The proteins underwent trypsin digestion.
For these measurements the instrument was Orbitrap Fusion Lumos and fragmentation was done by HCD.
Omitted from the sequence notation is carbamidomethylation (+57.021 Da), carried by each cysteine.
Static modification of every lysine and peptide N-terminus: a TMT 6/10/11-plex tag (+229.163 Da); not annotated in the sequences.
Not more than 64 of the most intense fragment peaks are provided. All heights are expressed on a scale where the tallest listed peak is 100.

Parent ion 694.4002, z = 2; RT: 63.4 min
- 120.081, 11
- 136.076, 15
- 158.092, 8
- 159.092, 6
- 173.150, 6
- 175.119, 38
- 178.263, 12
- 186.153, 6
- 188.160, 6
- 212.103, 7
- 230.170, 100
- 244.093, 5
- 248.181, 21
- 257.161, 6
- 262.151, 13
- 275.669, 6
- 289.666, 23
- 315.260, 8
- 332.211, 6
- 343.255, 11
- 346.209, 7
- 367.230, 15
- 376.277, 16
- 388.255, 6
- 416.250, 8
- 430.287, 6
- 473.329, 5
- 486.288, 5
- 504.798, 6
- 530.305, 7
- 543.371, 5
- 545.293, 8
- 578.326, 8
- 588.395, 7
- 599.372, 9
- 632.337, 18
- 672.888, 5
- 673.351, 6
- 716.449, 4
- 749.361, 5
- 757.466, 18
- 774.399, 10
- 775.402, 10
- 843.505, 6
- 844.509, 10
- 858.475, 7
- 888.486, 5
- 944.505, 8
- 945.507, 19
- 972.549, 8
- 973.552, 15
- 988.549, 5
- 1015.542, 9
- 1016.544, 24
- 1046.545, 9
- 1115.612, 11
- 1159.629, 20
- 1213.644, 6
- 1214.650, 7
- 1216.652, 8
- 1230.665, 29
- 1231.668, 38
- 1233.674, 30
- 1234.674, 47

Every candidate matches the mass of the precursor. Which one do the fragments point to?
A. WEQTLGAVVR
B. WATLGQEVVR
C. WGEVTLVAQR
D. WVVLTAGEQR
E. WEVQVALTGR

The answer is A.

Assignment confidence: secure
Explained peaks:
| m/z | ion |
|---|---|
| 158.092 | y1-NH3 |
| 159.092 | Imm-W |
| 175.119 | y1 |
| 230.170 | tag ion |
| 257.161 | y2-NH3 |
| 388.255 | a1 |
| 416.250 | b1 |
| 545.293 | b2 |
| 673.351 | b3 |
| 774.399 | b4 |
| 843.505 | y8 |
| 944.505 | b6 |
| 972.549 | y9 |
| 1015.542 | b7 |